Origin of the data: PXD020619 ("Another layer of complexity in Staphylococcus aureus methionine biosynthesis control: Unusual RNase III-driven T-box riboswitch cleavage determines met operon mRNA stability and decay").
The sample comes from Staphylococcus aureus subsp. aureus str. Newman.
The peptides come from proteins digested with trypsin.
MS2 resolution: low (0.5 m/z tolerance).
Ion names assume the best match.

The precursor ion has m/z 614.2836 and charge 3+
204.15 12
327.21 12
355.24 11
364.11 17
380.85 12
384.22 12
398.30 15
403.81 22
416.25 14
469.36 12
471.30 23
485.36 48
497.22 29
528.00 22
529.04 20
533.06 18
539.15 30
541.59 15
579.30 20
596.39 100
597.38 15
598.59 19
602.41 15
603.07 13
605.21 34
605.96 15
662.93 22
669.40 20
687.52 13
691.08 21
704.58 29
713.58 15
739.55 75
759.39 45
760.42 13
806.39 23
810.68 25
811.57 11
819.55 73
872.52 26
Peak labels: y2+ 204.15 | b3+ 364.11 | y4-H2O+ 398.30 | b7++ 403.81 | y4+ 416.25 | b8++ 485.36 | y14+++ 539.15 | b11++ 662.93 | b6+ 669.40 | y12++ 691.08 | b12-H2O++ 704.58 | b12++ 713.58 | y13++ 739.55 | y7+ 759.39 | y7+ M+1 760.42 | b7+ 806.39 | b14++ 819.55 | y8+ 872.52
Plausible peptides:
* [-17.0265]-QDHPHAHYINQTPDGK (99%)
Calculated mass: 1839.8289 Da; Explained intensity: 53%; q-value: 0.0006; Protein's organism: Staphylococcus aureus; Observed mass: 1839.829 Da; Order not fixed by the main ion series: Q1-D2, H5-A6, N10-Q11, P13-D14, G15-K16